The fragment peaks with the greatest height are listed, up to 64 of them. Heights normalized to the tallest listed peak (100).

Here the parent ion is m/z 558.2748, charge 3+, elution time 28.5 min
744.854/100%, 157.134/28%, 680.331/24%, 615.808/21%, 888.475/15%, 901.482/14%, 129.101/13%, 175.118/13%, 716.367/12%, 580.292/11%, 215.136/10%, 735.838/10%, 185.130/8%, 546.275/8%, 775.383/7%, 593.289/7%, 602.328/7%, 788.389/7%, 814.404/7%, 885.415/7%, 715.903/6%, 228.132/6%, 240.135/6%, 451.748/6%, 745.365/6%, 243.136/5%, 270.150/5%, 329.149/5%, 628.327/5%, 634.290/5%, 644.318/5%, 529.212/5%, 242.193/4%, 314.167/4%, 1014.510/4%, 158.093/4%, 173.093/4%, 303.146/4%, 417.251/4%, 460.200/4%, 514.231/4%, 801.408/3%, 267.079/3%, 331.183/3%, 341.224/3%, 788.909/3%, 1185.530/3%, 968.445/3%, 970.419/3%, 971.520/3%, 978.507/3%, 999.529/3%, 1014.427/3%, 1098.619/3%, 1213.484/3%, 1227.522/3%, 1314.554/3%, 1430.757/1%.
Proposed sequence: ALEEAQEAREELER
P(correct): 99%
Theoretical neutral mass: 1671.8064 Da | Error: -2.3 ppm | Intensity explained: 52% | Cleavages seen: 7 of 13 | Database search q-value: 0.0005 | Precursor neutral mass: 1671.803 Da
Annotation: 175.12 = y1, 417.25 = y3, 580.29 = y9²⁺, 615.81 = y10²⁺, 680.33 = y11²⁺, 744.85 = y12²⁺, 801.41 = y13²⁺, 185.13 = b2, 314.17 = b3, 158.09 = y1-NH3, 814.40 = y6-NH3, 735.84 = y12-H2O²⁺, 157.13 = a2, 243.14 = int LE, 329.15 = int EAQ

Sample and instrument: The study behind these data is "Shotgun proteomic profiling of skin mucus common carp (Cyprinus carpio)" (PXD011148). Sample source (organism): Cyprinus carpio. Recorded for this sample: material: skin mucus; treatment: Ichthyophthirius multifiliis exposure by cohabitation; time: 1 day post-exposure; group: exposed 1 day. The protease used was trypsin. Instrument | TripleTOF 5600.